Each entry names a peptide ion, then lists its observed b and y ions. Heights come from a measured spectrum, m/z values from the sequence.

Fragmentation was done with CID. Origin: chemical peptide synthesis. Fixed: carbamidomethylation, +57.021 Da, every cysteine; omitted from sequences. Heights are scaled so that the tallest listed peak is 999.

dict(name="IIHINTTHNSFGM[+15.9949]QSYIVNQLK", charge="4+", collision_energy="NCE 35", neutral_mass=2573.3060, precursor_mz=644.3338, mz=[227.175, 239.163, 260.197, 296.184, 301.187, 310.843, 348.858, 357.729, 364.234, 388.255, 397.232, 426.891, 439.261, 445.898, 465.761, 477.318, 482.777, 494.910, 502.298, 522.783, 537.596, 546.806, 566.607, 591.361, 594.626, 601.367, 620.961, 658.656, 668.344, 691.679, 700.006, 714.451, 722.369, 729.693, 737.700, 741.862, 772.379, 783.387, 793.457, 805.891, 821.081, 849.407, 877.514, 891.436, 930.516, 930.939, 964.546, 987.481, 992.483, 1037.015, 1044.558, 1049.505, 1092.605, 1106.047, 1131.591, 1158.066, 1174.576, 1239.640], intensity=[12, 5, 38, 2, 25, 36, 3, 63, 12, 18, 4, 8, 89, 5, 10, 16, 48, 125, 223, 26, 190, 24, 999, 57, 21, 567, 228, 158, 57, 163, 10, 628, 31, 44, 2, 144, 119, 59, 24, 219, 3, 277, 300, 20, 217, 217, 41, 70, 2, 24, 5, 4, 5, 3, 4, 20, 8, 1], ann=["b2", "b4++", "y2", "b5++", "y5++", "b8+++", "b9+++", "y6++", "b3", "y3", "b7++", "b11+++", "y7++", "b12+++", "b8++", "b4", "y8++", "b13+++", "y4", "b9++", "b14+++", "y9++", "b15+++", "b5", "y15+++", "y5", "b16+++", "b17+++", "b12++", "b18+++", "y18+++", "y6", "y12++", "b19+++", "y19+++", "b13++", "b20+++", "y20+++", "b7", "b14++", "y21+++", "b15++", "y7", "y15++", "b8", "b16++", "y8", "b17++", "y17++", "b18++", "b9", "y18++", "y9", "y19++", "b10", "b20++", "y20++", "y10"])

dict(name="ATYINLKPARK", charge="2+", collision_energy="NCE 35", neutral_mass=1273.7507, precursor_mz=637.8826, mz=[300.203, 303.214, 336.155, 374.251, 413.767, 449.239, 470.309, 471.304, 551.840, 563.282, 564.830, 599.399, 602.364, 676.366, 712.483, 804.461, 826.526, 901.514, 939.610, 972.551, 1102.673, 1128.652], intensity=[12, 17, 94, 23, 112, 55, 140, 999, 407, 99, 358, 483, 77, 210, 236, 27, 432, 5, 95, 17, 33, 19], ann=["y5++", "y2", "b3", "y3", "y7++", "b4", "y8++", "y4", "y9++", "b5", "b10++", "y5", "y10++", "b6", "y6", "b7", "y7", "b8", "y8", "b9", "y9", "b10"])

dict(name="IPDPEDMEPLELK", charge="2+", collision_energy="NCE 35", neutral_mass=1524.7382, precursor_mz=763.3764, mz=[260.197, 326.171, 389.239, 423.224, 430.233, 487.747, 502.324, 552.266, 552.268, 599.376, 600.794, 658.308, 667.293, 706.834, 728.419, 798.334, 859.459, 927.376, 974.486, 1024.429, 1103.529, 1137.513, 1200.582, 1266.556, 1315.609, 1379.640, 1412.661], intensity=[88, 152, 24, 5, 2, 3, 10, 44, 44, 404, 640, 128, 214, 999, 123, 33, 362, 251, 211, 17, 68, 55, 832, 277, 252, 85, 54], ann=["y2", "b3", "y3", "b4", "y7++", "y8++", "y4", "b5", "y9++", "y5", "y10++", "y11++", "b6", "y12++", "y6", "b7", "y7", "b8", "y8", "b9", "y9", "b10", "y10", "b11", "y11", "b12", "y12"])

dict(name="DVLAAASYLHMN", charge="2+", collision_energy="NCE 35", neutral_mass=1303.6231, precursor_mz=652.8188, mz=[215.103, 264.101, 328.187, 399.224, 401.160, 418.192, 453.711, 470.261, 489.229, 514.244, 521.272, 541.298, 545.771, 586.792, 595.305, 628.330, 677.308, 764.340, 791.393, 835.377, 904.477, 906.414, 977.451, 1041.536, 1090.535, 1172.577, 1189.603], intensity=[158, 160, 353, 435, 767, 5, 9, 664, 14, 808, 188, 764, 307, 149, 162, 723, 640, 989, 364, 999, 859, 737, 426, 659, 146, 217, 1], ann=["b2", "y2", "b3", "b4", "y3", "y7++", "y8++", "b5", "y9++", "y4", "b10++", "b6", "y10++", "b11++", "y11++", "b7", "y5", "y6", "b8", "y7", "b9", "y8", "y9", "b10", "y10", "b11", "y11"])

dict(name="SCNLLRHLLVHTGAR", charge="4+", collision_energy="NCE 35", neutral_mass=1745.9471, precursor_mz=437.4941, mz=[152.092, 175.119, 181.100, 202.616, 214.122, 246.156, 248.070, 251.817, 271.146, 303.178, 320.680, 332.180, 335.198, 362.113, 372.695, 377.222, 387.232, 402.897, 404.225, 424.926, 433.764, 441.224, 448.584, 462.621, 475.197, 482.266, 497.766, 500.635, 502.293, 524.952, 541.284, 553.979, 554.308, 580.344, 588.281, 603.842, 636.886, 640.353, 672.372, 693.428, 722.896, 744.382, 750.450, 751.406, 753.437, 866.521, 881.441, 994.525, 1107.609, 1206.678], intensity=[2, 16, 3, 44, 8, 30, 179, 5, 60, 115, 22, 4, 12, 51, 76, 53, 76, 22, 200, 361, 3, 34, 83, 118, 60, 99, 215, 999, 67, 36, 68, 326, 326, 12, 25, 187, 16, 35, 75, 4, 2, 34, 1, 21, 17, 2, 15, 2, 4, 5], ann=["y3++", "y1", "y5+++", "y4++", "y6+++", "y2", "b2", "y7+++", "y5++", "y3", "y6++", "b8+++", "y9+++", "b3", "b6++", "y7++", "y10+++", "b10+++", "y4", "y11+++", "y8++", "b7++", "b11+++", "y12+++", "b4", "b12+++", "b8++", "y13+++", "y9++", "b14+++", "y5", "y14+++", "b9++", "y10++", "b5", "b10++", "y11++", "y6", "b11++", "y12++", "b12++", "b6", "y13++", "b13++", "y7", "y8", "b7", "b8", "b9", "b10"])

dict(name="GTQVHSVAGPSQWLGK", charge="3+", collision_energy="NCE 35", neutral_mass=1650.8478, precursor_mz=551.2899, mz=[159.076, 159.113, 204.134, 252.152, 262.135, 287.135, 316.182, 317.218, 355.185, 359.698, 386.203, 390.704, 408.224, 419.214, 436.735, 467.741, 472.253, 503.298, 511.257, 521.788, 523.262, 565.304, 575.286, 610.294, 631.356, 633.833, 668.326, 683.367, 709.363, 718.388, 724.868, 747.397, 753.378, 780.400, 815.441, 837.421, 872.462, 943.500, 1021.506, 1042.568, 1129.600, 1149.565], intensity=[10, 10, 99, 3, 6, 17, 8, 48, 90, 21, 14, 127, 999, 233, 683, 38, 306, 84, 58, 35, 118, 18, 54, 22, 90, 92, 67, 128, 234, 249, 307, 310, 63, 356, 321, 350, 207, 163, 2, 1, 2, 3], ann=["b2", "y3++", "y2", "y4++", "b5++", "b3", "y5++", "y3", "b7++", "y6++", "b4", "b8++", "y7++", "b9++", "y8++", "b10++", "y9++", "y4", "b11++", "y10++", "b5", "y11++", "b12++", "b6", "y5", "y12++", "b13++", "y13++", "b7", "y6", "b14++", "y14++", "b15++", "b8", "y7", "b9", "y8", "y9", "b11", "y10", "y11", "b12"])

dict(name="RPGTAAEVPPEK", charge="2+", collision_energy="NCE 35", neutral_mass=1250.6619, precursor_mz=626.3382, mz=[254.161, 276.155, 311.183, 342.177, 373.208, 385.208, 391.711, 412.230, 440.238, 470.261, 471.251, 483.267, 488.764, 548.288, 553.285, 554.305, 569.329, 683.347, 698.372, 769.409, 782.416, 840.446, 879.468, 941.494, 976.521, 998.515, 1095.568, 1105.564], intensity=[37, 27, 8, 206, 85, 68, 62, 13, 81, 780, 169, 57, 52, 39, 64, 35, 378, 509, 54, 23, 999, 22, 55, 11, 30, 37, 59, 228], ann=["b2", "y2", "b3", "b7++", "y3", "y7++", "b8++", "b4", "b9++", "y4", "y9++", "b5", "b10++", "y11++", "b11++", "b6", "y5", "b7", "y6", "y7", "b8", "y8", "b9", "y9", "b10", "y10", "y11", "b11"])

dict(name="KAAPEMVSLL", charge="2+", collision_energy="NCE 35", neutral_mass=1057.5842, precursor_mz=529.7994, mz=[200.139, 245.186, 249.140, 271.176, 314.660, 332.218, 364.194, 368.229, 407.710, 431.286, 464.252, 497.272, 562.327, 628.312, 691.370, 727.381, 788.422, 814.413, 859.459, 927.497, 930.496], intensity=[15, 147, 1, 261, 25, 301, 23, 13, 130, 117, 489, 82, 45, 193, 13, 999, 352, 365, 40, 711, 19], ann=["b2", "y2", "b5++", "b3", "b6++", "y3", "b7++", "b4", "b8++", "y4", "b9++", "b5", "y5", "b6", "y6", "b7", "y7", "b8", "y8", "b9", "y9"])